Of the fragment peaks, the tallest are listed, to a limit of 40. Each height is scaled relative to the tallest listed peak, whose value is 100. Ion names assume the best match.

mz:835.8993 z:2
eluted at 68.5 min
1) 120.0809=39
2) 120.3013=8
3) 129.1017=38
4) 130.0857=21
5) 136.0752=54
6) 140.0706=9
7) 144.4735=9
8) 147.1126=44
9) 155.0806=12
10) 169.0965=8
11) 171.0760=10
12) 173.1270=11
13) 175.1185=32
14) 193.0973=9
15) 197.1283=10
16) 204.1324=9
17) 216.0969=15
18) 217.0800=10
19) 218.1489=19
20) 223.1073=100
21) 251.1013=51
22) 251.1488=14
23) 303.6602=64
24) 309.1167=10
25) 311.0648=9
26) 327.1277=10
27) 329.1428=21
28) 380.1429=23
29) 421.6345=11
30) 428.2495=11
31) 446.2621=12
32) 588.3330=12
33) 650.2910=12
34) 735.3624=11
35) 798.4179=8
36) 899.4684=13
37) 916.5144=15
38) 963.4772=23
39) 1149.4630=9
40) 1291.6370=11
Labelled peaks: y1 +K at 147.1126, y2 +A at 218.1489, y4 +EV at 446.2621, y6 +AA at 588.3330, y7 +M[Oxidation] at 735.3624, y9 +EV at 963.4772, b2 +SY at 251.1013, b3 +E at 380.1429, y1-H2O at 129.1017, y1-NH3 at 130.0857, y4-H2O at 428.2495, a2 at 223.1073, SQ internal at 216.0969, ES internal at 217.0800, immonium Y at 136.0752
Proposed sequence: SYESQIEVM[Oxidation]AAEVAK
Reliability: high
Close rivals: none
Modified residues: oxidation on M9
Elemental formula: C71H115N17O27S
Monoisotopic mass: 1669.7869 Da
Precursor error: -1.7 ppm
Share of listed intensity explained: 54%
Source protein: Structural maintenance of chromosomes protein 2 (SMC2, O95347)
Observed mass: 1669.784 Da

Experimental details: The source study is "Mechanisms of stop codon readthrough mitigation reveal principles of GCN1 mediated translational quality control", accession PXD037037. Organisms in this study: Caenorhabditis elegans and Homo sapiens. Enzyme: trypsin. Measured on Q Exactive HF (HCD).